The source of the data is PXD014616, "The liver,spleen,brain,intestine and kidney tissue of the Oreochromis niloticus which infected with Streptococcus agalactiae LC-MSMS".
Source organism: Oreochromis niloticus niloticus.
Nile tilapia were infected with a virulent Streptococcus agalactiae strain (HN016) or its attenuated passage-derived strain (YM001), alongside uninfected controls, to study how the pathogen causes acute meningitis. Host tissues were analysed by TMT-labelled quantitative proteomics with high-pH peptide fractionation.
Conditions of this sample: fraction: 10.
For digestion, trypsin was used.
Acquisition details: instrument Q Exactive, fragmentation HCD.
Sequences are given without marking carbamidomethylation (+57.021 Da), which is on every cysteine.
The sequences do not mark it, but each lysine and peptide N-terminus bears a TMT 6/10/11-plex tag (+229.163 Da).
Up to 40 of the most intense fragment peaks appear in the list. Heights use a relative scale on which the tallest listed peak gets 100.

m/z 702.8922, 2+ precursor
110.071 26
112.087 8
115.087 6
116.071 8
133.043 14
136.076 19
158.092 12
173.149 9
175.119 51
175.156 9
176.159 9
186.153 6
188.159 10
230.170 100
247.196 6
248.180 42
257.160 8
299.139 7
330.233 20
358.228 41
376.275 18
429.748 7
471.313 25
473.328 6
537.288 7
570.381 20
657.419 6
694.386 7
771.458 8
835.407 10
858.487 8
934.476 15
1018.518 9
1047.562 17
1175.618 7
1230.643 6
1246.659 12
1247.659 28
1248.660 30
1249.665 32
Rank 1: QLVSNSCLVR, firm
Monoisotopic mass: 1403.7758 Da; Precursor mass error: -4.2 ppm; Share of listed intensity explained: 55%; Cleavages seen: 8 of 9; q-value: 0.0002; Taxon: Oreochromis niloticus
Peak labels: 112.087 Imm-R-NH3, 133.043 Imm-C(cam), 158.092 y1-NH3, 175.119 y1, 230.170 cleaved tag, 257.160 y2-NH3, 330.233 a1, 358.228 b1, 471.313 b2, 570.381 b3, 657.419 b4, 694.386 prec-NH3(2+), 771.458 b5, 835.407 y7, 858.487 b6, 934.476 y8, 1018.518 b7, 1047.562 y9